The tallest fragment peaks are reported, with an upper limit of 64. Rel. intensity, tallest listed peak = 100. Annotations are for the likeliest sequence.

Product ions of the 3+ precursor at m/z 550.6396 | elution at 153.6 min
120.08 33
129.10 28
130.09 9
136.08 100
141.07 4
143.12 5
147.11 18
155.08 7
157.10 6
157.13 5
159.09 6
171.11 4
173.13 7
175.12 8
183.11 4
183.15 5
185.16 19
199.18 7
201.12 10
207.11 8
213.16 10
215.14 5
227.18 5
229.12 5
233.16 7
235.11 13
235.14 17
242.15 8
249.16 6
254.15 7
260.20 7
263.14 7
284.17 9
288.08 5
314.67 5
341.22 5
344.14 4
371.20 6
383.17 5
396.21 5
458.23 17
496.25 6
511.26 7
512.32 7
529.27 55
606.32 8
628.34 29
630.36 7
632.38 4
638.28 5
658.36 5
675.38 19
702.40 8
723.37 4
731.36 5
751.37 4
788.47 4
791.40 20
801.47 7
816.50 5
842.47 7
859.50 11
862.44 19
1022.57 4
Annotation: 147.11 y(1) +K | 284.17 y(2) +H | 371.20 y(3) +S | 458.23 y(4) +S | 529.27 y(5) +A | 628.34 y(6) +V | 314.67 y(6)^2 | 791.40 y(7) +Y | 396.21 y(7)^2 | 862.44 y(8) +A | 512.32 b(4) | 675.38 b(5) +Y | 788.47 b(6) +L | 859.50 b(7) +A | 1022.57 b(8) +Y | 129.10 y(1)-H2O | 130.09 y(1)-NH3 | 511.26 y(5)-H2O | 254.15 b(2)-NH3 | 658.36 b(5)-NH3 | 842.47 b(7)-NH3 | 143.12 int VA-CO | 171.11 int VA | 185.16 int VI-CO | 207.11 int AY-CO | 213.16 int VI | 235.11 int AY | 235.14 int YV-CO | 242.15 int IQ | 263.14 int YV | 341.22 int VIQ | 383.17 int ASSH | 136.08 Imm-Y
What it could be:
  [Carbamyl]-KVIQYLAYVASSHK [85%]
  something else [15%]
Modifications: carbamylation on the N-terminus
Backbone bonds with an ion: 10 of 13
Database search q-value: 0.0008
Protein: Myosin-9 (MYH9, P35579)
Residues: 186-199
Taxon: Homo sapiens

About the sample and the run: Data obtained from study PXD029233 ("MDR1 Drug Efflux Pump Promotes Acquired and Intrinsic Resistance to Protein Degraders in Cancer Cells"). Sample organism: Homo sapiens. Recorded for this sample: strain: SUM159; material: cancer cells; resistance: MZ1-resistant; extract: total proteome. Proteolysis was carried out with trypsin. Fragmentation used: HCD.